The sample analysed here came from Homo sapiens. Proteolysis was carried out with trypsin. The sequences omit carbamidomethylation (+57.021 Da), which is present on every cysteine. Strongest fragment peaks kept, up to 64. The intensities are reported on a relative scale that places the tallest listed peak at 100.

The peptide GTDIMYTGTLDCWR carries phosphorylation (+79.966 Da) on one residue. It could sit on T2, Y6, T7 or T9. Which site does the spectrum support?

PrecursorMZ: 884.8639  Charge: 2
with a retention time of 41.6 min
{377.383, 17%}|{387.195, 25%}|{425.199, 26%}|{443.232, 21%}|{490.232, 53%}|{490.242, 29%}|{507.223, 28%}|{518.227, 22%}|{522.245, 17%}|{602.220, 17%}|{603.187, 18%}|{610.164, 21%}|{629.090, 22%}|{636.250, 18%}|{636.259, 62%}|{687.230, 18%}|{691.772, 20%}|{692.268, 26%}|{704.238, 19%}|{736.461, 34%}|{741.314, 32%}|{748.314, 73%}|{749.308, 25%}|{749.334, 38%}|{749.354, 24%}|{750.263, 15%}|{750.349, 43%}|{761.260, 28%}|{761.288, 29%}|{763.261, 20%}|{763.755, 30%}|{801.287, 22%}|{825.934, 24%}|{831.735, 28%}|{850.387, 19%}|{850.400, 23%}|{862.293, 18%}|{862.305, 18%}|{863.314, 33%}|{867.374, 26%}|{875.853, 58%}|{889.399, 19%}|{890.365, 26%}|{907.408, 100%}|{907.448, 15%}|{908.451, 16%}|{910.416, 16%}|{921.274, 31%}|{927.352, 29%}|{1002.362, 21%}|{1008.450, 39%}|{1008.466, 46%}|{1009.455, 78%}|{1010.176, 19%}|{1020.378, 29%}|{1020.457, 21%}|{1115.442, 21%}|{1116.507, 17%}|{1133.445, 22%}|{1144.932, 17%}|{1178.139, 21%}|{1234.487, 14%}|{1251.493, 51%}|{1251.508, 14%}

Answer: Y6 (GTDIMY[Phospho]TGTLDCWR). The ion evidence from b6 at 761.260 and y8 at 1008.450 matches a modified Y6 and not a modification on T7. Take b6 at 761.260, y7 at 907.408 and y8 at 1008.450: this evidence fits Y6 and not T9. Evidence: b4 at 387.195, y11²⁺ at 748.314 and y9 at 1251.493. Fits Y6. Does not fit T2.

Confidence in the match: very high
Explained peaks: b4 387.195 | a5 490.232 | b5 518.227 | int. DIMY[Phospho] 603.187 | y4 636.259 | y10²⁺ 691.772 | y10²⁺ iso1 692.268 | y11²⁺ 748.314 | y5 749.334 | b6 761.260 | y6 850.387 | b7 862.305 | p-H2O²⁺ 875.853 | y7-H2O 889.399 | y7-NH3 890.365 | y7 907.408 | b9-H2O 1002.362 | y8 1008.450 | b9 1020.378 | b10-H2O 1115.442 | b10 1133.445 | y9 1251.493